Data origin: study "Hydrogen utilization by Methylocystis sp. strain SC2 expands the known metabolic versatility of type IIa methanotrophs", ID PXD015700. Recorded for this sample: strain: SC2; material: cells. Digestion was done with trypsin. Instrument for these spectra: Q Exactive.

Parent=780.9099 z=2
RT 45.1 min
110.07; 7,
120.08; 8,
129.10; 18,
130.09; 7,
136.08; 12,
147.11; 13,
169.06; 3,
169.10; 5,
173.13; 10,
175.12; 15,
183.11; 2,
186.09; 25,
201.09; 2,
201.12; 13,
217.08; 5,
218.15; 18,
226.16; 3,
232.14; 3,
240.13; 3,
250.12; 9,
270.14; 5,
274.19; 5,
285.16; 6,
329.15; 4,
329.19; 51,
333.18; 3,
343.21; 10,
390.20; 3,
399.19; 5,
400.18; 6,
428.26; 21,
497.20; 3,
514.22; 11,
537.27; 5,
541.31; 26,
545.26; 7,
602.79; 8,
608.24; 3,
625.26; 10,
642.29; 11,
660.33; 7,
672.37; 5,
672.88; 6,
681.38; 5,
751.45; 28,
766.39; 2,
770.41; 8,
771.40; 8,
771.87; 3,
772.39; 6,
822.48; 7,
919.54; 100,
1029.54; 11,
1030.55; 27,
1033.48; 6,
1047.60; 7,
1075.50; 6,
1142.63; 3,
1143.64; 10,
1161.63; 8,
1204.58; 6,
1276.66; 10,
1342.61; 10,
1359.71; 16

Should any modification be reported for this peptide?
Modifications to report: none.

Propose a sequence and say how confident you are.
ANVDNQPAPLPTPAR, probability 99%

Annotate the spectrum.
| m/z | ion |
|---|---|
| 175.12 | y1 |
| 343.21 | y3 |
| 541.31 | y5 |
| 751.45 | y7 |
| 822.48 | y8 |
| 919.54 | y9 |
| 1047.60 | y10 |
| 1161.63 | y11 |
| 1276.66 | y12 |
| 186.09 | b2 |
| 285.16 | b3 |
| 400.18 | b4 |
| 514.22 | b5 |
| 642.29 | b6 |
| 1143.64 | y11-H2O |
| 169.06 | b2-NH3 |
| 497.20 | b5-NH3 |
| 625.26 | b6-NH3 |
| 772.39 | precursor-NH3^2+ |
| 169.10 | int PA |
| 270.14 | int TPA |

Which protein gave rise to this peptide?
FecR protein domain-containing protein (EHO51_07990, A0A3G8M4U6, Methylocystis rosea), residues 250 to 264.

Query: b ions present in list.
b2, b3, b4, b5 and b6.